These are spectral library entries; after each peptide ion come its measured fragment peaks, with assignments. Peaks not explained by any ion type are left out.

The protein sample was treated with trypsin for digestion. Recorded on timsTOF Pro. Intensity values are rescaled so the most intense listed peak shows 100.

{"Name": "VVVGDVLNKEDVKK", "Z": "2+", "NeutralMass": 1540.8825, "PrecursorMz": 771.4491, "ms2": [[487.293, 2, "y8 2+"], [489.306, 5, "y4"], [569.326, 5, "b6"], [622.842, 5, "y11 2+"], [663.370, 2, "y12-H2O 2+"], [672.376, 16, "y12 2+"], [698.404, 2, "b13 2+"], [721.907, 3, "y13 2+"], [722.410, 3, "y13 2+ isotope"], [746.447, 2, "y6"], [762.436, 2, "precursor-H2O 2+"], [1168.609, 2, "b11"], [1244.675, 2, "y11"], [1541.886, 100, "precursor"]]}
Conf.: 99%